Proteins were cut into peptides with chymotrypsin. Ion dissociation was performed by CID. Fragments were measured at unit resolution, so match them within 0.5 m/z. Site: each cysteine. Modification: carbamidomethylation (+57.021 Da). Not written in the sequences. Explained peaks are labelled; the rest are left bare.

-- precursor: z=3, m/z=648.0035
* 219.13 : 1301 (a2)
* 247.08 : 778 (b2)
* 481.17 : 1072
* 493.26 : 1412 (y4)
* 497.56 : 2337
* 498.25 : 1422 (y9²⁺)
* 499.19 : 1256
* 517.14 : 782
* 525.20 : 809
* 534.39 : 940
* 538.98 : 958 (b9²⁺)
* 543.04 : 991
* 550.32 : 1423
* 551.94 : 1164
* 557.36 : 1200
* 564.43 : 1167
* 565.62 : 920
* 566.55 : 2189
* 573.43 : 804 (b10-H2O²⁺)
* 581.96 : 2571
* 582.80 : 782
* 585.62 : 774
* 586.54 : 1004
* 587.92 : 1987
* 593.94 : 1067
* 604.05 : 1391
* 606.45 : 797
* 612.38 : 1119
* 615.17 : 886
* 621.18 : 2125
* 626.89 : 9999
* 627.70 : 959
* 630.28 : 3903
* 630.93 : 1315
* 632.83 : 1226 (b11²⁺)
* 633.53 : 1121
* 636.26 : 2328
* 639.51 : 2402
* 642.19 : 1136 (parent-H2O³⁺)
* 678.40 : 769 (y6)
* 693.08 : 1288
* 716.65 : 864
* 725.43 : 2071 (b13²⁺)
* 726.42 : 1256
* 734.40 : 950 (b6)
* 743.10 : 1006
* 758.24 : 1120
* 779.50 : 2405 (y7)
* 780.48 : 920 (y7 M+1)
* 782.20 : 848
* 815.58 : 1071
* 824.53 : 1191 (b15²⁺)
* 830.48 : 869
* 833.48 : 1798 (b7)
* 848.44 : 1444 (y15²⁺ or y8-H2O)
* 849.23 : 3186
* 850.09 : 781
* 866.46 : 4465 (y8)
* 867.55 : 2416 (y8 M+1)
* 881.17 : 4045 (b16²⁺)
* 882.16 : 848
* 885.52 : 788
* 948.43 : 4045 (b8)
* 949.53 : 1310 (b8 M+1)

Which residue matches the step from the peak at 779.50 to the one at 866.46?
The gap is 86.96, which matches serine (S), residue mass 87.03.

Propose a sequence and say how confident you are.
1. M(ox)VTERTVDKSTGKPTLY: very strong, 99%

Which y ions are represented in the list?
y4, y6, y7, y8 and y9.

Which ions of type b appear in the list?
b2, b6, b7, b8, b9, b11, b13, b15 and b16.